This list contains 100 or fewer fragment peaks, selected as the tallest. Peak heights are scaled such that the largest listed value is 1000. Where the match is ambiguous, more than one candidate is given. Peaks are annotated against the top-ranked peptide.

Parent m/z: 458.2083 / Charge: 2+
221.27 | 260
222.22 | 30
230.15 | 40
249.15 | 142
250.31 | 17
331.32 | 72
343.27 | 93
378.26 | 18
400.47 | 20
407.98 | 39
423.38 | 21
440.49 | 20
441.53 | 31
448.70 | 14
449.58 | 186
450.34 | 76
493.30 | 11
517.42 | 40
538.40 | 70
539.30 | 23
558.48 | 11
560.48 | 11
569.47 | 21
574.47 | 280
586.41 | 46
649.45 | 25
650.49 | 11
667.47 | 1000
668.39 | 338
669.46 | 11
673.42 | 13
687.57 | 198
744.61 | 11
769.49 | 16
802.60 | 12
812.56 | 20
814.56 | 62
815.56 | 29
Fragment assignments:
* 423.38 = y3 +FEK
* 538.40 = y4 +D
* 667.47 = y5 +E
* 814.56 = y6 +F
* 407.98 = y6^2
* 249.15 = b2 +TF
* 649.45 = y5-18
* 221.27 = a2
* 449.58 = p-18^2
* 539.30 = y4 isotope
* 668.39 = y5 isotope
* 815.56 = y6 isotope
Assignment: TFEDFEK - 99%
Molecular formula: C42H58N8O15 | Calculated monoisotopic mass: 914.4022 Da | Explained intensity: 66% | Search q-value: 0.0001 | Neutral mass: 914.402 Da | Order not fixed by the main ion series: F5-K7

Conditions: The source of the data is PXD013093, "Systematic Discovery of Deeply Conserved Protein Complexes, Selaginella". Sample: Selaginella moellendorffii. Recorded for this sample: run type: fraction series; material: green tissue; extract: native protein extract, size exclusion chromatography; fraction: SEC fraction 26. The digest was prepared with trypsin. The data come from Orbitrap Fusion Lumos. The fragment scans are low resolution (about ±0.5 m/z).